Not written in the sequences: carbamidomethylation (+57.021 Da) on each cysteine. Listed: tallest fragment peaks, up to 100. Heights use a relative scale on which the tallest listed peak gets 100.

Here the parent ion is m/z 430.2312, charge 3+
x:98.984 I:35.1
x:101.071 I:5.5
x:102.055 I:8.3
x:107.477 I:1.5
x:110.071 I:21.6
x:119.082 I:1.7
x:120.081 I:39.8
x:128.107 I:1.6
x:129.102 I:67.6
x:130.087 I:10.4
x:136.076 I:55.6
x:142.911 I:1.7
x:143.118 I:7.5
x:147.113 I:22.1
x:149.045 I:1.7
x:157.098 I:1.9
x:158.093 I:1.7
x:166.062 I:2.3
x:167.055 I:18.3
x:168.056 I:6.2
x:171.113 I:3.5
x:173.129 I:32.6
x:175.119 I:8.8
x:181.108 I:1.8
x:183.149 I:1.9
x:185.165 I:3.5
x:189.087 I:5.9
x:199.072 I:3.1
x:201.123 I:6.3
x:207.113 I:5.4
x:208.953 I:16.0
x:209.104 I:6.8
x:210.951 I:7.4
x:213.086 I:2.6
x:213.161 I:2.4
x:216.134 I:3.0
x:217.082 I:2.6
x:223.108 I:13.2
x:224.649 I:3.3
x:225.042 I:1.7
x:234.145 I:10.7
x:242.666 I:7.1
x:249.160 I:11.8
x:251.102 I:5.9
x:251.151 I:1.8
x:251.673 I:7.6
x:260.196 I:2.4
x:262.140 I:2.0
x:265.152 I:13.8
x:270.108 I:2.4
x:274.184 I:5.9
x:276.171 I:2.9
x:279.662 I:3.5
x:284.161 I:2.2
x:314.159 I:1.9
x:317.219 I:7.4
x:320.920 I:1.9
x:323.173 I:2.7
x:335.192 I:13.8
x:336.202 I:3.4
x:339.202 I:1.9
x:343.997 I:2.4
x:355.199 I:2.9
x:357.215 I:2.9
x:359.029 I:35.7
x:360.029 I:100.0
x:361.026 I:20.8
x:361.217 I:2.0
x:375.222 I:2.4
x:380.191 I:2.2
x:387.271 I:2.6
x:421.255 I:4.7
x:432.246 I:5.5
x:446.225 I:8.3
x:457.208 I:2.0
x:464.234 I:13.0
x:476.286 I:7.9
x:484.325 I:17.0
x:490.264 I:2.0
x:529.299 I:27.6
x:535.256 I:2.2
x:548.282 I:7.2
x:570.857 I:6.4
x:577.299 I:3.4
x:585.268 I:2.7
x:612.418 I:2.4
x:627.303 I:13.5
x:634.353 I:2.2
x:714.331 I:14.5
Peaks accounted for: 147.11 y_1; 234.15 y_2; 335.19 y_3; 464.23 y_4; 627.30 y_5; 714.33 y_6; 276.17 b_2; 476.29 b_4; 129.10 y_1-18; 130.09 y_1-17; 216.13 y_2-18; 446.23 y_4-18; 102.06 immonium E; 120.08 immonium F; 136.08 immonium Y
Candidate sequences:
#1 FKTVVSYETSK	99%
Modifications: none
Formula: C59H93N13O19
Precursor mass error: +0.5 ppm
Bond coverage: 8 of 10
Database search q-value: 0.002
From protein: F-ATPase gamma subunit (CELE_Y69A2AR.18, Q95XJ0)
Residues: 192-202
Observed mass: 1287.672 Da

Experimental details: Sample origin: Caenorhabditis elegans. Young adult worms sonicated in PTS buffer; biotinylated proteins enriched on streptavidin agarose; reduced, alkylated, trypsin digested, detergent removed, C18 desalted. Experimental condition: material: whole animals, neuronal proteins labelled by TurboID; genotype: pkc-1(nj3) loss of function; pan-neuronal TurboID; time: young adult; extract: streptavidin-enriched proteins, total peptides. The protease used was trypsin. The fragmentation method was HCD, and the measurements were made on Q Exactive HF.